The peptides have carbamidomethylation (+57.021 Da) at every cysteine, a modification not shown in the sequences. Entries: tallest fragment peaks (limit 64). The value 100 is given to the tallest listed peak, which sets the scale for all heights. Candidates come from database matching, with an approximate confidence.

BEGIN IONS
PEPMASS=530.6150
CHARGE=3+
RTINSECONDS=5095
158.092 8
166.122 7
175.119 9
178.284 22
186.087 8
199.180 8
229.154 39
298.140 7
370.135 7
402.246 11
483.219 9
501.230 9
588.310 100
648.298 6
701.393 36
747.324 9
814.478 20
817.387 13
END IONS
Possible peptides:
- NADSIFQLLGELNR, probability 0.99
PTMs: none
Monoisotopic mass: 1588.8209 Da
Mass error: +1.4 ppm
Matched intensity: 68%
Bonds covered: 8 of 13
From protein: Lipoprotein-releasing system ATP-binding protein LolD (lolD, Q8X8E3)
Location: 180-193
Precursor neutral mass: 1588.823 Da
Interpreted peaks: 158.092 = a(2), 175.119 = y(1), 186.087 = b(2), 370.135 = b(4)-H2O, 402.246 = y(3), 483.219 = b(5)-H2O, 501.230 = b(5), 588.310 = y(5), 648.298 = b(6), 701.393 = y(6), 814.478 = y(7)

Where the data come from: Sample: Escherichia coli. Sample conditions: run type: fraction series; strain: K12; material: affinity pull-down eluate from cell lysate; genotype: SPA-tagged yacL; treatment: anti-FLAG pull-down, bait YacL; extract: sulfo-SDA crosslinked tryptic peptides, peptide size exclusion fraction; fraction: SEC fraction 09. The proteins underwent trypsin digestion. Recorded on Orbitrap Fusion Lumos.